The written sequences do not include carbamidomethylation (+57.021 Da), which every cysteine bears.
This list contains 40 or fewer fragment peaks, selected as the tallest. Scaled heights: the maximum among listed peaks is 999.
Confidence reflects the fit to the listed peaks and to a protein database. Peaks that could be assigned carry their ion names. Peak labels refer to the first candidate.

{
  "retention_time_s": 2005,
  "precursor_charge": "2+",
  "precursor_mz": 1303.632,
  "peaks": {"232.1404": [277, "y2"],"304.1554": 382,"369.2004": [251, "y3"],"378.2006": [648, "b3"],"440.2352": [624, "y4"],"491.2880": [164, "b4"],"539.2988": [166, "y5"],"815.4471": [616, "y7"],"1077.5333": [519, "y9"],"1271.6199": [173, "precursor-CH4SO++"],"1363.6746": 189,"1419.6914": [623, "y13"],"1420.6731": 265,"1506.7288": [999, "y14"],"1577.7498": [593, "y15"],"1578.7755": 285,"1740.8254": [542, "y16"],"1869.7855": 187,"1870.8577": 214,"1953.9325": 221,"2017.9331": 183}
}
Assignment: TLYLVM[Oxidation]EYASGGEVFDYLVAHGR
Reliability: secure, 99%
Mods: oxidation on M6
Molecular formula: C119H176N28O36S
Bond coverage: 12 of 22
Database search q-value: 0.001
Order not fixed by the main ion series: T1-Y3, V5-E7, G11-V14, F15-D16, Y17-L18, G22-R23

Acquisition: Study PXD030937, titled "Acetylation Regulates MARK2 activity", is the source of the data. The sample analysed here came from Homo sapiens. Digested with trypsin. Which instrument and fragmentation? Q Exactive HF and HCD.